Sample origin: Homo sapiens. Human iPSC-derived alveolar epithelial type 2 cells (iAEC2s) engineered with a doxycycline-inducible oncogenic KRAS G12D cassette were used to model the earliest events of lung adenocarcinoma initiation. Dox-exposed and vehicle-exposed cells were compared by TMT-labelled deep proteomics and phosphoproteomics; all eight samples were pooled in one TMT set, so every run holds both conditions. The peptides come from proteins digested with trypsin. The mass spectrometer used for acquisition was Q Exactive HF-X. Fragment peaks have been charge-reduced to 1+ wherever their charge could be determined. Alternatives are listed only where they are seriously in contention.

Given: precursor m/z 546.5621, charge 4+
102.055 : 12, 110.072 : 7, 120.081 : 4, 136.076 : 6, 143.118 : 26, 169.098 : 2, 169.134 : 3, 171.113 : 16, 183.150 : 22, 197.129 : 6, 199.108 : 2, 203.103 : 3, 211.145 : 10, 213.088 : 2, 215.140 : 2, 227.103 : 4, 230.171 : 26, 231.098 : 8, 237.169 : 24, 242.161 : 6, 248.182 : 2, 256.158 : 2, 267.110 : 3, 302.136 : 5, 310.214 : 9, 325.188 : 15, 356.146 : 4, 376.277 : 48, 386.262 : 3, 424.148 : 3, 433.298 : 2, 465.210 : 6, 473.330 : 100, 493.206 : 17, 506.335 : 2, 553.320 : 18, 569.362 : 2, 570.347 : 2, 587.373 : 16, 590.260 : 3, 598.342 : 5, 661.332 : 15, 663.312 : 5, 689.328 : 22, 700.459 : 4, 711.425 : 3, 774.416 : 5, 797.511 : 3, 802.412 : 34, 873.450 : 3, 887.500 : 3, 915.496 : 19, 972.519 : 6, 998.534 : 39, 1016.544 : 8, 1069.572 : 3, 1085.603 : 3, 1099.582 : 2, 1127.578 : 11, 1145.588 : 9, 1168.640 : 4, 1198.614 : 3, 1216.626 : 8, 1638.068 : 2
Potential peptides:
1. VAPEEHPVLLTEAPLNPK(+229.16) - 99%
Matched intensity: 66%; Cleavages seen: 9 of 17
Peak identities:
102.055  imm. E
110.072  imm. H
143.118  a2
169.098  int. AP
169.134  int. PV-CO
171.113  b2
183.150  int. PL-CO
197.129  int. PV
199.108  int. PE-CO
203.103  int. TE-CO
211.145  int. PL
213.088  int. TE-H2O
215.140  int. LT
227.103  int. PE
230.171  intact tag
231.098  int. TE
237.169  y2^2+
267.110  int. EH
302.136  int. TEA
310.214  int. PVL
325.188  int. PLN
356.146  int. PEE
376.277  y1
473.330  y2
493.206  int. PEEH
569.362  y3-H2O
570.347  y3-NH3
587.373  y3
590.260  int. PEEHP
663.312  b6
689.328  int. PEEHPV
700.459  y4
797.511  y5
972.519  b9
1085.603  b10
1168.640  b11-H2O